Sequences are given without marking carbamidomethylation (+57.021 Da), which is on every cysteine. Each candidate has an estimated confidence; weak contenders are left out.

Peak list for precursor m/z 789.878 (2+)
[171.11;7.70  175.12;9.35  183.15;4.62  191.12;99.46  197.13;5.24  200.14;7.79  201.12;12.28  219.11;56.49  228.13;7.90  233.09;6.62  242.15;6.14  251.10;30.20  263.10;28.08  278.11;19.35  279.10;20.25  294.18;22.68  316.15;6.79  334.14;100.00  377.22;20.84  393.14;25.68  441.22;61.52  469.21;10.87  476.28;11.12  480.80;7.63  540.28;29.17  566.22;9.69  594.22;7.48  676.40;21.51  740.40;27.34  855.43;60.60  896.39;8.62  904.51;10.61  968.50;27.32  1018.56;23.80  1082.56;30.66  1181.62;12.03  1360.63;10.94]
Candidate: AFDYNIDSLVM[+15.9949]FK 0.99
Modifications: oxidation on M11
Molecular formula: C73H107N15O22S
Calculated monoisotopic mass: 1577.7436 Da
Intensity explained: 90%
Cleavages seen: 9 of 12
Protein: Probable sugar-binding periplasmic protein (PA3190, Q9HZ48)
Position in protein: 295-307
Neutral mass: 1577.741 Da
Identified fragments:
334.14 b3
191.12 a2
441.22 y3
855.43 y7
219.11 b2
1082.56 y9
251.10 int DY-CO
540.28 y4
263.10 int FD
740.40 y6
968.50 y8
393.14 int DYN
1018.56 y9-CH4SO
294.18 y2
676.40 y6-CH4SO
377.22 y3-CH4SO
279.10 int DY
278.11 int YN
201.12 int SL
1181.62 y10-CH4SO
476.28 y4-CH4SO
904.51 y8-CH4SO
228.13 int NI
200.14 int NI-CO
594.22 b5-NH3
316.15 int IDS

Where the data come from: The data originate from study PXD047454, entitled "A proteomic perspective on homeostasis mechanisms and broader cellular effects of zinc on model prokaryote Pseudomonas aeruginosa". The origin of the sample is Pseudomonas aeruginosa PAO1. Conditions of this sample: material: cells; medium: M9 minimal medium; time: 16 h (mid-log phase). Digestion: trypsin. What were the spectra measured on? Q Exactive.